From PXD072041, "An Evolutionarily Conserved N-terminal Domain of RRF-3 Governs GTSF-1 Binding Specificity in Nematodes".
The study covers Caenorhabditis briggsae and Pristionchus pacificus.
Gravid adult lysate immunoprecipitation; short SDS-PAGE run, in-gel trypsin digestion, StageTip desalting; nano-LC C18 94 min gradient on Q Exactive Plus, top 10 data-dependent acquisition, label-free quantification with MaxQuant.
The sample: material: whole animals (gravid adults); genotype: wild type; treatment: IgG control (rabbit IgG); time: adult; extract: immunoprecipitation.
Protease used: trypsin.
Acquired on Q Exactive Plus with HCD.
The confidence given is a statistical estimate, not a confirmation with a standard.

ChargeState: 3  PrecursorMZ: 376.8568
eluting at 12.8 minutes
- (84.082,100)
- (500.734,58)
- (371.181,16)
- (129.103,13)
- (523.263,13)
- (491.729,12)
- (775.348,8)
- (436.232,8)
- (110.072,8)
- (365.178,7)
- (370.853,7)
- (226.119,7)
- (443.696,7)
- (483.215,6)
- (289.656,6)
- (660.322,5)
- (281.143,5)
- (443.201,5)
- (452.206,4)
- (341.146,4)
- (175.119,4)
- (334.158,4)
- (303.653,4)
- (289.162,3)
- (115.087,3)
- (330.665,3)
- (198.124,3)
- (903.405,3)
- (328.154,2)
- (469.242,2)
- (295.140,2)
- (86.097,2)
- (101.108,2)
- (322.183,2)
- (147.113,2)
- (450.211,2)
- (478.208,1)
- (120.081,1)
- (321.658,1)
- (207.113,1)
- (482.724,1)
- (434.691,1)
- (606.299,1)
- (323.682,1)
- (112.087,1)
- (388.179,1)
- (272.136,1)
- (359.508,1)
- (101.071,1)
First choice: KPQDHSFNR
Confidence: very high
Next best: n/a
Modifications: none | Elemental formula: C48H73N17O15 | Calculated mass: 1127.5472 Da | Intensity explained: 83% | Cleavages seen: 8 of 8 | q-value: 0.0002 | Protein's organism: Pristionchus pacificus
Labelled peaks:
mz,ion
84.082,imm(K-NH3)
500.734,y8++
371.181,prec-NH3+++
523.263,y4
491.729,y8-H2O++
775.348,y6
436.232,y3
110.072,imm(H)
370.853,prec-H2O+++
226.119,b4-H2O++
443.696,y7-NH3++
660.322,y5
443.201,y7-H2O++
452.206,y7++
341.146,internal PQD
175.119,y1
334.158,y8+++
303.653,b5++
289.162,y2
330.665,y5++
903.405,y7
469.242,b4
295.140,b5-NH3++
101.108,a1
478.208,internal PQDH
120.081,imm(F)
321.658,y5-H2O++
606.299,b5
112.087,imm(R-NH3)
388.179,y6++
272.136,y2-NH3
101.071,imm(Q)